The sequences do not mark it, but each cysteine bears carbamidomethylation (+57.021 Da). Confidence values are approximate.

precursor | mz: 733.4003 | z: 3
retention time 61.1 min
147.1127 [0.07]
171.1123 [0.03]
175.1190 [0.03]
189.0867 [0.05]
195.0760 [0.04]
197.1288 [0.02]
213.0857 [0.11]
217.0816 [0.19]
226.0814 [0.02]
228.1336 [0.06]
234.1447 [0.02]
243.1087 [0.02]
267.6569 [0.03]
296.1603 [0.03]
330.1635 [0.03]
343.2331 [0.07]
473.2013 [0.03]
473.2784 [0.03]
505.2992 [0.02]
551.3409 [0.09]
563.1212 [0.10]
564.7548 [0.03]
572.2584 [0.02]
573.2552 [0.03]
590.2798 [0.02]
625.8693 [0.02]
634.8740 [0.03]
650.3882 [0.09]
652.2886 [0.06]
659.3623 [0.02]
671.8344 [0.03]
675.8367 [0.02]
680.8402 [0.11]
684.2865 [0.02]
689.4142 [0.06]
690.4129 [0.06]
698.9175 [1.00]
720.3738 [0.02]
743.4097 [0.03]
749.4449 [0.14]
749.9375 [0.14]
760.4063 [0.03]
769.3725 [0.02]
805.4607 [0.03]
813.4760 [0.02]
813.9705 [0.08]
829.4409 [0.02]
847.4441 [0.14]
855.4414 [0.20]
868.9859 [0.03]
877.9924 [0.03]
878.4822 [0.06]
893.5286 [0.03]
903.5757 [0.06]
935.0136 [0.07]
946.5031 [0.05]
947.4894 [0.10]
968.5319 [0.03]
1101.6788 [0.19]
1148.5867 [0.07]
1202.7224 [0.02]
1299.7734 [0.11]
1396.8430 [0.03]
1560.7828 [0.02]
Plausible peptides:
* SEINQ[Deamidated]QTPPTPTPRPPLPVK, 0.55
* SEINQQ[Deamidated]TPPTPTPRPPLPVK, 0.35
* SEIN[Deamidated]QQTPPTPTPRPPLPVK, 0.05
The site of the modification is ambiguous.
Labelled peaks for the first candidate: 698.9175 y13²⁺, 217.0816 b2, 1101.6788 y10, 749.4449 y14²⁺, 1299.7734 y12, 650.3882 y12²⁺, 551.3409 y10²⁺, 343.2331 y3, 935.0136 y17²⁺, 147.1127 y1, 903.5757 y8, 228.1336 internal IN, 189.0867 a2, 868.9859 y16-H2O²⁺, 877.9924 y16²⁺, 296.1603 internal TPP, 330.1635 b3, 473.2013 internal NQ[Deamidated]QT, 573.2552 b5, 813.4760 y15²⁺, 197.1288 internal PV, 684.2865 b6-NH3, 1202.7224 y11

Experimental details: Species sampled: Homo sapiens. Sample details: strain: NB4; material: cells; medium: RPMI-1640; method: label-free nanoLC-MS/MS, Q Exactive, Top10 HCD. Enzyme: trypsin. Fragmented using HCD.